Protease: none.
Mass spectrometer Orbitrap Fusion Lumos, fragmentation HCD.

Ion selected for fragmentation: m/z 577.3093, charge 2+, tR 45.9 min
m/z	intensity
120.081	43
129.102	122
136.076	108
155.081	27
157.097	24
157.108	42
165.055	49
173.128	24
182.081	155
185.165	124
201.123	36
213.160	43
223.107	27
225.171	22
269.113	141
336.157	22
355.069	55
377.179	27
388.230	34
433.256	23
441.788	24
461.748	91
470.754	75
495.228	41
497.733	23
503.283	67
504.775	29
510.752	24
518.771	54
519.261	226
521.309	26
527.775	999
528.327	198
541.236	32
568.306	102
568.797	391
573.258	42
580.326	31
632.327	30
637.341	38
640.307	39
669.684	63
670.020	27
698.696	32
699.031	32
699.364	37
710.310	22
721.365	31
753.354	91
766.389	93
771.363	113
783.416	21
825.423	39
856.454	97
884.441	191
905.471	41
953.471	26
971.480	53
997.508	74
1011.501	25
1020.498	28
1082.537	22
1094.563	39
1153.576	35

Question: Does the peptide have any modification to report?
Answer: No, none.

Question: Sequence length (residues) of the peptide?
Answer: The peptide has 9 residues.

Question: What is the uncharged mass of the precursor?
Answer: Computed: 1152.604 Da. Method: (m/z − 1.00728) × 2.

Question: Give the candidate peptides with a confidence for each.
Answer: RLYFGERNV [confident]

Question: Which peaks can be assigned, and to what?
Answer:
388.230 → y3+ +RNV
721.365 → y6+ +FGE
997.508 → y8+ +LY
433.256 → b3+ +RLY
580.326 → b4+ +F
637.341 → b5+ +G
766.389 → b6+ +E
461.748 → b7++ +R
518.771 → b8++ +N
905.471 → b7-NH3+
568.306 → precursor-H2O++
568.797 → precursor-NH3++
120.081 → imm(F)
136.076 → imm(Y)

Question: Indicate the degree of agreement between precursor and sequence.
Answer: The calculated m/z is 577.3093, so the error is 0.0 ppm.